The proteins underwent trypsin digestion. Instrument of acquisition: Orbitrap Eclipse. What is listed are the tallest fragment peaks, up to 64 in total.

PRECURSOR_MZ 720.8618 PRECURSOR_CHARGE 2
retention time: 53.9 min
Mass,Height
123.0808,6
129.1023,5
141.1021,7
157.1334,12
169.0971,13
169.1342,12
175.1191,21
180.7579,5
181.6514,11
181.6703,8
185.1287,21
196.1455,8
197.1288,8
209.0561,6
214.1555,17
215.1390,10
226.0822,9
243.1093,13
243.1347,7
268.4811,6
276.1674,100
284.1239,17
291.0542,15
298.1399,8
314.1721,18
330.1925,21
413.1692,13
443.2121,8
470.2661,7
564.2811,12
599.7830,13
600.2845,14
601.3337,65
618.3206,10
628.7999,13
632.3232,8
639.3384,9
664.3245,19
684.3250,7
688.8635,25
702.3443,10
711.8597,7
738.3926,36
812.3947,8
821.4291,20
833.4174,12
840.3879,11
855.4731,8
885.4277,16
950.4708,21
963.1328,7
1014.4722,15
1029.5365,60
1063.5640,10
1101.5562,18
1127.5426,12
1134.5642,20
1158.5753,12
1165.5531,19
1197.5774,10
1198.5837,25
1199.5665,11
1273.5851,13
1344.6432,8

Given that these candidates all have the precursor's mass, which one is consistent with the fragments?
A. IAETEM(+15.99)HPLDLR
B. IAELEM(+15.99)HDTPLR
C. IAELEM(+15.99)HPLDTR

C, that is, IAELEM(+15.99)HPLDTR. Totals of matched b and y ions: 7 for A, 13 for B and 15 for C.

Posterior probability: 99%
Peak annotations: a2 (157.1334), y1 (175.1191), b2 (185.1287), internal EL-CO (215.1390), internal EL (243.1347), y2 (276.1674), b3 (314.1721), y7^2 (443.2121), y9^2 (564.2811), y5 (601.3337), y10^2 (628.7999), y11-CH4SO^2 (632.3232), b6-CH4SO (639.3384), y11^2 (664.3245), parent-CH4SO^2 (688.8635), parent-H2O^2 (711.8597), y6 (738.3926), a7 (812.3947), y7-CH4SO (821.4291), b7 (840.3879), y7 (885.4277), y8-CH4SO (950.4708), y8 (1014.4722), b10-CH4SO (1101.5562), y9 (1127.5426), b10 (1165.5531)